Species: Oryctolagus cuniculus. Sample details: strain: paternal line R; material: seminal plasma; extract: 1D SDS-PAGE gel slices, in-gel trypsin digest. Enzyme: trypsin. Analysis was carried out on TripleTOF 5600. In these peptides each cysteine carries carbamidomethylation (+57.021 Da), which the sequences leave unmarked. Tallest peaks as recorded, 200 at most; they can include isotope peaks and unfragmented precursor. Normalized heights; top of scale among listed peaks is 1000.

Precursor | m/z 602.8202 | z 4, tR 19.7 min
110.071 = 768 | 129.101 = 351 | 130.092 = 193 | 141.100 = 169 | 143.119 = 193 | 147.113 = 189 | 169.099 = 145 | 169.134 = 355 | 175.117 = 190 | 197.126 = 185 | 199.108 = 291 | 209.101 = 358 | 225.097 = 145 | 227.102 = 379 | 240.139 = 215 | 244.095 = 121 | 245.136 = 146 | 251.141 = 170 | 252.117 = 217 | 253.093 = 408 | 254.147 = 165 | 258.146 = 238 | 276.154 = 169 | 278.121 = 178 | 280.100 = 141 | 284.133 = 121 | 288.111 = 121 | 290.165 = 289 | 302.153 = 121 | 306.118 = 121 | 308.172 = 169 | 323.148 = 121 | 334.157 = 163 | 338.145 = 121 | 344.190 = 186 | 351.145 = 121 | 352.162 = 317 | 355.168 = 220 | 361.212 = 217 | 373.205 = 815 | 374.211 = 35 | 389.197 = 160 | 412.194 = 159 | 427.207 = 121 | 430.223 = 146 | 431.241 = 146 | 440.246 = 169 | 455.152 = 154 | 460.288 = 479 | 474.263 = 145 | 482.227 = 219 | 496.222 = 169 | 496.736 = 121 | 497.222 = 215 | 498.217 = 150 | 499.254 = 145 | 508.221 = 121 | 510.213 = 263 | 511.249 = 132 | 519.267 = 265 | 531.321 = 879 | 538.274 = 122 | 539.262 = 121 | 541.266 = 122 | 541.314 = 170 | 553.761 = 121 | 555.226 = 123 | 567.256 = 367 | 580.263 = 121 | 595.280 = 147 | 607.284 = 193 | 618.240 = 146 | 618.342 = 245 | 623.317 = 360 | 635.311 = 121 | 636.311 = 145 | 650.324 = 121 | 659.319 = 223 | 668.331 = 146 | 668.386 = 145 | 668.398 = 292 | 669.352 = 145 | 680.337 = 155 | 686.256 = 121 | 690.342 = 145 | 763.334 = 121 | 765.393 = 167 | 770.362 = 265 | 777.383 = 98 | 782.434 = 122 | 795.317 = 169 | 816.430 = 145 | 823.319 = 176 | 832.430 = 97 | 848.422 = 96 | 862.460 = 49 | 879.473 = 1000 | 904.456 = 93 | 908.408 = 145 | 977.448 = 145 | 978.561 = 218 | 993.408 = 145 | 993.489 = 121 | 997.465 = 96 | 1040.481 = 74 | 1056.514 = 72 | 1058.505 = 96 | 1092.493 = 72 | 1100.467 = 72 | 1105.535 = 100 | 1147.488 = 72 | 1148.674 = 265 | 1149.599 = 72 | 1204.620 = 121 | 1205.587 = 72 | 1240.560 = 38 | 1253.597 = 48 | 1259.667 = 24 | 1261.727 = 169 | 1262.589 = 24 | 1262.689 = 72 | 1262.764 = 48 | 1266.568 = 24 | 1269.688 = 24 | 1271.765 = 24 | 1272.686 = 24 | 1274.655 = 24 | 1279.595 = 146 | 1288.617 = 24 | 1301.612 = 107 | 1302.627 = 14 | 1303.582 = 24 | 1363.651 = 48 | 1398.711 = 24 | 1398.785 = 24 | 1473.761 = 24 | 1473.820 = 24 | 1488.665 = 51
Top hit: KPVTEAHSCHLGIVPNHAVVSR (secure, 99%)
Elemental formula: C104H170N34O30S; Explained intensity: 33%; Bonds covered: 12 of 21; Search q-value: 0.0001; Source protein: Transferrin (LOC100345698, G1TKE4); Protein positions: 579-600; Observed mass: 2407.252 Da
Peak annotations:
879.47,y_8
531.32,y_5
373.21,b_7-H2O^2+
110.07,immonium H
460.29,y_4
519.27,PNHAV internal
1148.67,y_11
659.32,b_12^2+
978.56,y_9
361.21,y_3
497.22,b_9-NH3^2+
175.12,y_1
344.19,y_3-NH3
308.17,HLG internal
440.25,y_8^2+
1261.73,y_12
765.39,b_14^2+
431.24,y_8-H2O^2+
668.39,y_6
782.43,y_7
538.27,b_5-NH3
338.15,EAH internal
496.74,b_9-H2O^2+
635.31,PVTEAH internal
650.32,b_18^3+
1204.62,precursor^2+
832.43,b_8-H2O
862.46,y_8-NH3
1398.79,y_13